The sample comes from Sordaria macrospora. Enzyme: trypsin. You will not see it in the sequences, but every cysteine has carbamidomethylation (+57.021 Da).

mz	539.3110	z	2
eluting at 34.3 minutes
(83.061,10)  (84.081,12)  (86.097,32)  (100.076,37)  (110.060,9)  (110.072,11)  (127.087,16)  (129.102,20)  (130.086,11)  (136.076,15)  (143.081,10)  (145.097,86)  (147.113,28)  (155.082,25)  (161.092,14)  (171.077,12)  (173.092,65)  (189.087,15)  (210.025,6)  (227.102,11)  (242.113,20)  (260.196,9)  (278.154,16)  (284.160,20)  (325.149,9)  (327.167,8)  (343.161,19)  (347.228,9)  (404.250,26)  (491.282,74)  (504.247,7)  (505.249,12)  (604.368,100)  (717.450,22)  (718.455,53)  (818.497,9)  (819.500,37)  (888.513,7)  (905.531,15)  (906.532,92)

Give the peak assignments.
147.113 (y1), 260.196 (y2), 347.228 (y3), 404.250 (y4), 491.282 (y5), 604.368 (y6), 717.450 (y7), 818.497 (y8), 905.531 (y9), 173.092 (b2), 129.102 (y1-H2O), 130.086 (y1-NH3), 155.082 (b2-H2O), 242.113 (b3-H2O), 343.161 (b4-H2O), 145.097 (a2), 161.092 (internal-TS-CO), 171.077 (internal-TS-H2O), 189.087 (internal-TS), 84.081 (imm. K-NH3), 86.097 (imm. L/I)

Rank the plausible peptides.
1) ATSTLLSGSLK | firm